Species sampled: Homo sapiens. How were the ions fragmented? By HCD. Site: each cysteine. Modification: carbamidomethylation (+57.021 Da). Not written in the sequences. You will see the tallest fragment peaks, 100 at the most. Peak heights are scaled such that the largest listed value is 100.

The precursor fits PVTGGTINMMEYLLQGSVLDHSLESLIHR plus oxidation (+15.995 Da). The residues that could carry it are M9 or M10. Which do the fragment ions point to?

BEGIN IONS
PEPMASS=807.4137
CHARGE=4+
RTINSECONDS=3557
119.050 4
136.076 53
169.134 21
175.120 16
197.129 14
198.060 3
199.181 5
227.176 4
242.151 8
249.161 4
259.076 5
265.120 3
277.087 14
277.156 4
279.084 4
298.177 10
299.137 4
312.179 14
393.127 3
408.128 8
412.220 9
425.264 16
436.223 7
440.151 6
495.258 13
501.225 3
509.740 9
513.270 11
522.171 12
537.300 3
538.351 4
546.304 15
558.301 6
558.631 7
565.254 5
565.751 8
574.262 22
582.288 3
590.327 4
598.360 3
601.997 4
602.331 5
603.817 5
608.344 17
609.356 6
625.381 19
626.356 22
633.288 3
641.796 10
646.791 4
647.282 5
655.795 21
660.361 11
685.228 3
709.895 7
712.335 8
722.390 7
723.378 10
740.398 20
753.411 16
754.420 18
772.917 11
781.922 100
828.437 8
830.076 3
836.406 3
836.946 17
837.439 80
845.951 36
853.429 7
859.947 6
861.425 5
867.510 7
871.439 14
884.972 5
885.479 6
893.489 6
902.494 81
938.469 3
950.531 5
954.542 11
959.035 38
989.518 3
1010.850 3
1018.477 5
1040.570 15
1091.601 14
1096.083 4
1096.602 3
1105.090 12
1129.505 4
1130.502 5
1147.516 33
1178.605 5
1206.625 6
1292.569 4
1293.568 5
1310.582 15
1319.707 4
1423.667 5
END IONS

The ion evidence from b9 at 871.439 and y20 2+ at 1178.605 matches a modified M10 and not a modification on M9. site: M10 | peptide: PVTGGTINMM(+15.99)EYLLQGSVLDHSLESLIHR.

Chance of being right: 0.99
Peak labels: 175.120: y1 +R; 312.179: y2 +H; 425.264: y3 +I; 538.351: y4 +L; 625.381: y5 +S; 754.420: y6 +E; 867.510: y7 +L; 954.542: y8 +S; 1091.601: y9 +H; 546.304: y9 2+; 1206.625: y10 +D; 603.817: y10 2+; 1319.707: y11 +L; 660.361: y11 2+; 709.895: y12 2+ +V; 753.411: y13 2+ +S; 781.922: y14 2+ +G; 845.951: y15 2+ +Q; 902.494: y16 2+ +L; 601.997: y16 3+; 959.035: y17 2+ +L; 1040.570: y18 2+ +Y; 1105.090: y19 2+ +E; 1178.605: y20 2+ +M(+15.99); 1010.850: y27 3+; 197.129: b2 +PV; 298.177: b3 +T; 412.220: b5 +GG; 513.270: b6 +T; 626.356: b7 +I; 740.398: b8 +N; 871.439: b9 +M; 1018.477: b10 +M(+15.99); 1147.516: b11 +E; 1310.582: b12 +Y; 1423.667: b13 +L; 537.300: y9-H2O 2+; 772.917: y14-H2O 2+; 836.946: y15-H2O 2+; 837.439: y15-NH3 2+; 893.489: y16-H2O 2+; 950.531: y17-NH3 2+; 1096.083: y19-H2O 2+; 495.258: b6-H2O; 608.344: b7-H2O; 722.390: b8-H2O; 723.378: b8-NH3; 853.429: b9-H2O; 1129.505: b11-H2O; 1292.569: b12-H2O; 169.134: a2; 598.360: a7; 199.181: internal LL-CO; 227.176: internal LL; 242.151: internal LQ; 249.161: internal YL-CO; 259.076: internal M(+15.99)E-H2O; 277.087: internal M(+15.99)E; 277.156: internal YL; 279.084: internal MM(+15.99); 393.127: internal NMM(+15.99); 408.128: internal MM(+15.99)E; 440.151: internal M(+15.99)EY; 522.171: internal NMM(+15.99)E; 136.076: Y immonium; 602.331: y16 3+ iso1; 1130.502: b11-H2O iso1; 1293.568: b12-H2O iso1